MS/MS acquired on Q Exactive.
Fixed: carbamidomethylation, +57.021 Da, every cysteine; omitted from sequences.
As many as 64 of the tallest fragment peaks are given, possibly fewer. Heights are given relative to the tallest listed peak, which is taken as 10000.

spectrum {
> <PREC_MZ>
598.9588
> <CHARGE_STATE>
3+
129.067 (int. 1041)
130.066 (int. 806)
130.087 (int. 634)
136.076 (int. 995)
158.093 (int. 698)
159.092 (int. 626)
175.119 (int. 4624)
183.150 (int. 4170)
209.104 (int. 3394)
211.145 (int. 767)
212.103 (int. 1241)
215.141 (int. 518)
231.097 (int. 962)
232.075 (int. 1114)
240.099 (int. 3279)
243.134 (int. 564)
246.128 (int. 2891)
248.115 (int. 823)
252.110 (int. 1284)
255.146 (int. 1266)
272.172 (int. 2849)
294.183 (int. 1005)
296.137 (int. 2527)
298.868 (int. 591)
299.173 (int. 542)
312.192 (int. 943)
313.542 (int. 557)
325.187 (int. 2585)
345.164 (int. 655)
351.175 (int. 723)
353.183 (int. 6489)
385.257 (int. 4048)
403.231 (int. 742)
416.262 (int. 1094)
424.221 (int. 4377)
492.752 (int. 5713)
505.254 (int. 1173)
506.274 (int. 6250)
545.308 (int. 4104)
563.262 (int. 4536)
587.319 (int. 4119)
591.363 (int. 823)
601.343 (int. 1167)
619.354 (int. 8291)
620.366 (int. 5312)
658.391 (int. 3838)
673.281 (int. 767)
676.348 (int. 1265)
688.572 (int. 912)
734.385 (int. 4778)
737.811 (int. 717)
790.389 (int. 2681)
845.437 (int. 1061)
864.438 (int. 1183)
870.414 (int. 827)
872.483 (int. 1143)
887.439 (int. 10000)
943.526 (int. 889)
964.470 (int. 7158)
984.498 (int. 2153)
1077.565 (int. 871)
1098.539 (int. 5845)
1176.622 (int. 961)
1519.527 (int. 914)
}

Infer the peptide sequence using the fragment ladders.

Charge 3+ and m/z 598.9588 put the neutral mass of the precursor at 1793.855 Da.

The y series is read from the C-terminus and starts from water plus a proton (19.018):
y1 175.119: +156.101 = R
y3 403.231: +228.112 = possibly D + L/I, or E + V, or M + P (order not shown)
y4 563.262: +160.031 = C(+57.02)
y5 676.348: +113.086 = L/I
y6 790.389: +114.041 = N
y7 887.439: +97.050 = P
y8 984.498: +97.059 = P
y? 1098.539: +114.041 = perhaps N, or G + G
What is left from the last y ion to MH+: 696.32 = unidentified residues

b series (read from the N-terminus; start 1.007, a proton):
b? 240.099: +239.092 = unidentified residues
b? 353.183: +113.084 = L/I
b? 424.221: +71.038 = A

From b 424.221, y 1098.539 and the neutral mass: 273.11 = possibly C(+57.02) + L/I, or S + W (order not shown)

The steps fix [gap 239.092]LA[gap 273.11][gap 114.041]PPNLC[gap 228.112]R, where a mass stands for residues that they leave open. I and L are not distinguished.

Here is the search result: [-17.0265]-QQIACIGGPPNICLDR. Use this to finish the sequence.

[-17.0265]-QQ accounts for the 239.092 gap (calc. 239.091).
C[+57.0215]I accounts for the 273.11 gap (calc. 273.115).
GG accounts for the 114.041 gap (calc. 114.043).
LD accounts for the 228.112 gap (calc. 228.111).
Whole peptide: calculated 1793.855 Da, measured 1793.855.

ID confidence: confident
Fragment annotation:
175.119 → y(1)
403.231 → y(3)
563.262 → y(4)
676.348 → y(5)
790.389 → y(6)
887.439 → y(7)
984.498 → y(8)
492.752 → y(8)(2+)
1098.539 → y(10)
240.099 → b(2)
353.183 → b(3)
424.221 → b(4)
158.093 → y(1)-NH3
870.414 → y(7)-NH3
212.103 → a(2)
325.187 → a(3)
345.164 → int IAC